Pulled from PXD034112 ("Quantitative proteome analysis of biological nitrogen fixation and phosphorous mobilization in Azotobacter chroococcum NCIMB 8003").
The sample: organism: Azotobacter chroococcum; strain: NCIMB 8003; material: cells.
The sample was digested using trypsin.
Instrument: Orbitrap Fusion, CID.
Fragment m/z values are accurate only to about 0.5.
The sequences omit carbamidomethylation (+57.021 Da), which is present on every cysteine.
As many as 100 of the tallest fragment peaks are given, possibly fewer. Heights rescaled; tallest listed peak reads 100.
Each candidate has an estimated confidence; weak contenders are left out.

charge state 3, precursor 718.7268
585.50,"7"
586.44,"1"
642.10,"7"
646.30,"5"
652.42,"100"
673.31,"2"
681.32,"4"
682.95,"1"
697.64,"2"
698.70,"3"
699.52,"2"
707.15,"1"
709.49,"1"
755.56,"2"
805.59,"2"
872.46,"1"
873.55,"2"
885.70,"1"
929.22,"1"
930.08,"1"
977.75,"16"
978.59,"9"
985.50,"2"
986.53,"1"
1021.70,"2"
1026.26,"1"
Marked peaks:
652.42  y17³⁺
977.75  y17²⁺
642.10  y11²⁺
585.50  y10²⁺
646.30  b6
681.32  y18³⁺
698.70  y12²⁺
Top hit: ISPSCTLILPYHVALDQAR
Reliability: secure
Modified residues: only the fixed ones; Elemental formula: C96H156N26O28S; Matched intensity: 81%; Backbone bonds with an ion: 6 of 18; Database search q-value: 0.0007; Neutral mass: 2153.159 Da; Residues whose order the peaks leave open: P3-T6, P10-R19